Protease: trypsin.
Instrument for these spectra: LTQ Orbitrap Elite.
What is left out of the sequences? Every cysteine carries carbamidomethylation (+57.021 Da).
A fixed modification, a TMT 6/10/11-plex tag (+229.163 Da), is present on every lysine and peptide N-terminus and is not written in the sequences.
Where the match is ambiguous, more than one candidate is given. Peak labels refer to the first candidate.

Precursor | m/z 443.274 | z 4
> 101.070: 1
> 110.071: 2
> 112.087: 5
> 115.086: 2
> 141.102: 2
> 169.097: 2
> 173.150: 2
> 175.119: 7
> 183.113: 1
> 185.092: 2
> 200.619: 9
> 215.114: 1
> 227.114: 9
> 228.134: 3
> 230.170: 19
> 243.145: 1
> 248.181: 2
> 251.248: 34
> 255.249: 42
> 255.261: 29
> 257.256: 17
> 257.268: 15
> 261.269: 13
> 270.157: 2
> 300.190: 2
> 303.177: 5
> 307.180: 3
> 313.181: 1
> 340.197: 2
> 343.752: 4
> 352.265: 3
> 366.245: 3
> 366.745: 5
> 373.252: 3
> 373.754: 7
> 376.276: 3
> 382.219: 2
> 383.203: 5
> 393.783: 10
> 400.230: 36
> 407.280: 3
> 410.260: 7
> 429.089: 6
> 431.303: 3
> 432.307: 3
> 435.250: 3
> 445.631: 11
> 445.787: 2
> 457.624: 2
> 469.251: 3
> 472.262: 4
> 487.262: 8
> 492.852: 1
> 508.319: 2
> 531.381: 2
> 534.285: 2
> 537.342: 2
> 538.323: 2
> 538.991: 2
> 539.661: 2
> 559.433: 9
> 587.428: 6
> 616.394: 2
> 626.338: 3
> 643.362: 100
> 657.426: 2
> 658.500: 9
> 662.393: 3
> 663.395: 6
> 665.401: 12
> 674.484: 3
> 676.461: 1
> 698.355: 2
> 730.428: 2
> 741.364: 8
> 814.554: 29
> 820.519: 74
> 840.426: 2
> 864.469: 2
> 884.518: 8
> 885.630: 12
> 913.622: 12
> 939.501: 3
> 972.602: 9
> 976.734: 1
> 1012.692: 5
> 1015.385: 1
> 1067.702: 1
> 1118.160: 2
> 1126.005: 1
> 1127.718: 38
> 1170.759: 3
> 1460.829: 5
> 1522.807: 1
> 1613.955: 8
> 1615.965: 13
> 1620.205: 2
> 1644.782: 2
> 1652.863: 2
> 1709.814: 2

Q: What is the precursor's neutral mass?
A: 1769.067 Da. Working: subtract the proton mass 1.00728 from the m/z, then multiply by 4.

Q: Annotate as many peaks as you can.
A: 175.119: y1, 303.177: y3, 400.230: y4, 200.619: y4²⁺, 643.362: y6, 587.428: b1, 343.752: b2²⁺, 814.554: b3, 913.622: b4, 1012.692: b5, 1127.718: b6, 457.624: b8³⁺, 215.114: y2-NH3, 382.219: y4-H2O, 383.203: y4-NH3, 270.157: y5-NH3²⁺, 626.338: y6-NH3, 313.181: y6-H2O²⁺, 741.364: y7-NH3, 840.426: y8-NH3, 939.501: y9-NH3, 534.285: y10-NH3²⁺, 559.433: a1, 658.500: a2, 885.630: a4, 101.070: immonium Q, 112.087: immonium R-NH3, 230.170: whole tag

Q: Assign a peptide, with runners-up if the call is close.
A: KVQVVDSRPAGR
Reliability: 0.99

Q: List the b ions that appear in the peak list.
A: b1, b2, b3, b4, b5, b6 and b8.

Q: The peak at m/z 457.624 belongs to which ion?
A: m/z 457.624 is labelled b8³⁺, which refers to the first 8 residues (KVQVVDSR), charge 3+.

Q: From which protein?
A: Sulfurtransferase (A0A3Q2CC19), residues 174 to 185.